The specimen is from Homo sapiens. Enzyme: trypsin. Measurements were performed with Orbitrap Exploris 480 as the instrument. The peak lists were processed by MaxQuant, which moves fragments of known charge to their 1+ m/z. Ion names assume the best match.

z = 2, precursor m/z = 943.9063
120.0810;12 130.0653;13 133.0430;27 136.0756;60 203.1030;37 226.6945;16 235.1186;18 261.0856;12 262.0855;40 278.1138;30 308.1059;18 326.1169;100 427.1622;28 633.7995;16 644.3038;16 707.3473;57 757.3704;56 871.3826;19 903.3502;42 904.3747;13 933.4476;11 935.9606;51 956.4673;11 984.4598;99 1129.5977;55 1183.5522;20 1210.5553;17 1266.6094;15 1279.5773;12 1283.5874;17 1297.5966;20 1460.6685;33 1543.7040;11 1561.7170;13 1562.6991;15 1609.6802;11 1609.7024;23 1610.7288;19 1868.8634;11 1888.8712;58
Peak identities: 326.1169 = y2; 984.4598 = b8; 136.0756 = Y immonium; 903.3502 = y7; 262.0855 = int(TC[Carbamidomethyl]); 1460.6685 = b12; 278.1138 = b2; 427.1622 = y3; 133.0430 = C(cam) immonium; 1609.7024 = y13; 1297.5966 = b11; 871.3826 = b7; 308.1059 = y2-H2O; 1210.5553 = b10; 1561.7170 = b13; 120.0810 = F immonium; 1279.5773 = b11-H2O; 261.0856 = b2-NH3; 1543.7040 = b13-H2O; 956.4673 = a8
Best match: YNPPDHFLPESYTC[Carbamidomethyl]F, 99%
PTMs: carbamidomethylation on C14
Monoisotopic mass: 1885.7981 Da
Error: -0.0 ppm
Matched intensity: 54%
Cleavages seen: 7 of 14
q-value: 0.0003
Protein match: E3 ubiquitin-protein ligase HERC2 (HERC2, O95714)
Position in protein: 4749-4763
Taxon: Homo sapiens
Measured neutral mass: 1885.798 Da
Cleavage: one end was not made by the enzyme
Order not fixed by the main ion series: Y1-N2, P3-F7, P9-E10, C14-F15